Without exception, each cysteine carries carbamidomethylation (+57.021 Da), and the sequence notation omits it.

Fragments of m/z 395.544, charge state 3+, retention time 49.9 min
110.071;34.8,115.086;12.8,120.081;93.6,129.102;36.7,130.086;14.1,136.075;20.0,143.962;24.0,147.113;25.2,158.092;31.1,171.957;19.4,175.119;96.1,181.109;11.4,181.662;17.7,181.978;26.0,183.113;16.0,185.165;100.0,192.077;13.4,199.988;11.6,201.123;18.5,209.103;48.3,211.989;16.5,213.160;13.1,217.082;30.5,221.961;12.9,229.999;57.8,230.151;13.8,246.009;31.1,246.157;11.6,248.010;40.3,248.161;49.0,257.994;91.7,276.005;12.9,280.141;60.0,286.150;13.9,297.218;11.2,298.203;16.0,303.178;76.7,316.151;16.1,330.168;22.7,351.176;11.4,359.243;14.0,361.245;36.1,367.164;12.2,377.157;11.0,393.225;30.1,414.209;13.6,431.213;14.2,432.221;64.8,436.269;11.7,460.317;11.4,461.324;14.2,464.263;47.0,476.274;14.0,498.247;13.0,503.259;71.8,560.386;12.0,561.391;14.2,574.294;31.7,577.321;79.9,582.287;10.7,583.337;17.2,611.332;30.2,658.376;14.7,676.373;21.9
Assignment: AHALAFAAEGAR, probability 99%
Molecular formula: C52H81N17O15
Calculated mass: 1183.6098 Da
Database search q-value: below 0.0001
Measured neutral mass: 1183.610 Da
Fragment matches:
* 175.12 = y1+
* 246.16 = y2+
* 303.18 = y3+
* 432.22 = y4+
* 503.26 = y5+
* 574.29 = y6+
* 209.10 = b2+
* 280.14 = b3+
* 393.23 = b4+
* 464.26 = b5+
* 611.33 = b6+
* 158.09 = y1-NH3+
* 286.15 = y3-NH3+
* 414.21 = y4-H2O+
* 181.11 = a2+
* 436.27 = a5+
* 583.34 = a6+
* 110.07 = imm H
* 120.08 = imm F

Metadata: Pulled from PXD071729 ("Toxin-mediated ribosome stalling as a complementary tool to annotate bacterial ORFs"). Sampled organism(s): Mycobacterium tuberculosis H37Rv. Proteins were proteolysed with trypsin. Spectra from Orbitrap Eclipse.